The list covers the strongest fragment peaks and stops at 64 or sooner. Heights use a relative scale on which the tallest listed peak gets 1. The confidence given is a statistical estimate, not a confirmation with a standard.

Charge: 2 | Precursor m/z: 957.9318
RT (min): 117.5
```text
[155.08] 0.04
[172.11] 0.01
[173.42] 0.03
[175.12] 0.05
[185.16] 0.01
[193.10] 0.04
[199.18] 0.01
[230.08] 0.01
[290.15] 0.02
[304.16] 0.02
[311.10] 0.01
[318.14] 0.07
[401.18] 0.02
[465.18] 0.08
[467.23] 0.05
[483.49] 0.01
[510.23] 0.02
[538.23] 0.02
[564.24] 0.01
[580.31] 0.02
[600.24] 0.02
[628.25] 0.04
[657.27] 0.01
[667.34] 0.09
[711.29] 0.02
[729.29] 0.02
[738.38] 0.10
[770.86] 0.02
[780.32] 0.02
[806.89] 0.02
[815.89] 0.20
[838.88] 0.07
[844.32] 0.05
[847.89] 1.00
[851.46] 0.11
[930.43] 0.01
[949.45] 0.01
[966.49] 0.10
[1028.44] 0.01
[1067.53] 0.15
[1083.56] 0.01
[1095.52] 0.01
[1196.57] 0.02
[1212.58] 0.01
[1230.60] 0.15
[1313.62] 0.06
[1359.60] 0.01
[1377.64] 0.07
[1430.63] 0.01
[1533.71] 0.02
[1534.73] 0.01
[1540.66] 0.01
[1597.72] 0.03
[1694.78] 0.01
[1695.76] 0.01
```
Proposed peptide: GYPGYM[Oxidation]YTDLASLYER [99%]
Monoisotopic mass: 1913.8506 Da | Precursor mass error: -0.8 ppm | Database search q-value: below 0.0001 | Order taken from the database: G1-Y2
Labelled peaks:
```text
[155.08] 0.04 <int PG>
[172.11] 0.01 <none>
[173.42] 0.03 <none>
[175.12] 0.05 <y_1>
[185.16] 0.01 <none>
[193.10] 0.04 <a_2>
[199.18] 0.01 <none>
[230.08] 0.01 <none>
[290.15] 0.02 <a_3>
[304.16] 0.02 <y_2>
[311.10] 0.01 <int YM[Oxidation]>
[318.14] 0.07 <b_3>
[401.18] 0.02 <none>
[465.18] 0.08 <int PGYM[Oxidation]>
[467.23] 0.05 <y_3>
[483.49] 0.01 <none>
[510.23] 0.02 <a_5>
[538.23] 0.02 <b_5>
[564.24] 0.01 <none>
[580.31] 0.02 <y_4>
[600.24] 0.02 <none>
[628.25] 0.04 <int PGYM[Oxidation]Y>
[657.27] 0.01 <none>
[667.34] 0.09 <y_5>
[711.29] 0.02 <none>
[729.29] 0.02 <int PGYM[Oxidation]YT>
[738.38] 0.10 <y_6>
[770.86] 0.02 <y_12^2>
[780.32] 0.02 <none>
[806.89] 0.02 <none>
[815.89] 0.20 <y_14-CH4SO^2>
[838.88] 0.07 <y_14-H2O^2>
[844.32] 0.05 <none>
[847.89] 1.00 <y_14^2>
[851.46] 0.11 <y_7>
[930.43] 0.01 <none>
[949.45] 0.01 <none>
[966.49] 0.10 <y_8>
[1028.44] 0.01 <none>
[1067.53] 0.15 <y_9>
[1083.56] 0.01 <none>
[1095.52] 0.01 <none>
[1196.57] 0.02 <none>
[1212.58] 0.01 <y_10-H2O>
[1230.60] 0.15 <y_10>
[1313.62] 0.06 <none>
[1359.60] 0.01 <none>
[1377.64] 0.07 <y_11>
[1430.63] 0.01 <b_13-H2O>
[1533.71] 0.02 <none>
[1534.73] 0.01 <none>
[1540.66] 0.01 <none>
[1597.72] 0.03 <y_13>
[1694.78] 0.01 <y_14>
[1695.76] 0.01 <none>
```

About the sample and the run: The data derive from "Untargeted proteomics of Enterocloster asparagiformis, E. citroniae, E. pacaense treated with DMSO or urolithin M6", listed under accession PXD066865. Experimental condition: material: cell lysate; treatment: vehicle (DMSO); time: 4 h. The proteins had been digested by trypsin. Acquisition instrument: Orbitrap Fusion.